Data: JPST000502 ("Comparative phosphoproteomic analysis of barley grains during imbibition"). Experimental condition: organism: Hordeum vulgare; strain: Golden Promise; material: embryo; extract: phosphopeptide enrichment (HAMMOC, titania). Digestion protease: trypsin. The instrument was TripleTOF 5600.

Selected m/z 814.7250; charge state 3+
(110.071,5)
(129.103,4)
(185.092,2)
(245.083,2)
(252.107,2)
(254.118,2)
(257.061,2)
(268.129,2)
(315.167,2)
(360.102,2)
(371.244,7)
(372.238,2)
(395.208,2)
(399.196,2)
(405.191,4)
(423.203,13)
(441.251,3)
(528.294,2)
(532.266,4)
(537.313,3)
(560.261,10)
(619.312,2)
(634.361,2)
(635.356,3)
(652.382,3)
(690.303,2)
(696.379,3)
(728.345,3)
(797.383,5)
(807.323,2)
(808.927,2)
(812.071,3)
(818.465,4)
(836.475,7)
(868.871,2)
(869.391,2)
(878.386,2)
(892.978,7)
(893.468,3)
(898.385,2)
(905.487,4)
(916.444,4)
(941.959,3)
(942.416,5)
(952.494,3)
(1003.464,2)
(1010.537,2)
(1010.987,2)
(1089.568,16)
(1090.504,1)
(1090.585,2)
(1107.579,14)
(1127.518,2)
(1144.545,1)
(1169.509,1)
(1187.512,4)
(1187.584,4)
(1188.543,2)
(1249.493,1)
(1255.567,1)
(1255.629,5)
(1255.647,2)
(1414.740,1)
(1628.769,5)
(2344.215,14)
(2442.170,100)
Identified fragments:
371.24: y3+ +PVR
652.38: y6+ +PPS
916.44: y8+ +PS(+79.97)
1003.46: y9+ +S
1090.50: y10+ +S
941.96: y19++
185.09: b2+ +(+42.01)-AA
423.20: b4+ +TH
560.26: b5+ +H
728.35: b7+ +PA
1127.52: b12+
1255.63: b13+ +K
441.25: y4-NH3+
537.31: y5-H2O+
634.36: y6-H2O+
635.36: y6-NH3+
818.47: y8-H3PO4+
905.49: y9-H3PO4+
1089.57: y11-H3PO4+
808.93: y17-H3PO4++
892.98: y19-H3PO4++
268.13: b3-H2O+
405.19: b4-H2O+
797.38: b8-H2O+
399.20: b8-H2O++
619.31: b13-H2O++
395.21: a4+
532.27: a5+
2442.17: p+
110.07: H immonium
Rank 1: (+42.01)-AATHHPASPTGGKPSSPS(+79.97)PPSPVR (0.40); or (+42.01)-AATHHPASPTGGKPSS(+79.97)PSPPSPVR (0.40); or (+42.01)-AATHHPAS(+79.97)PTGGKPSSPSPPSPVR (0.05)
Positional isomers that this scan does not fully resolve.
Precursor neutral mass: 2441.153 Da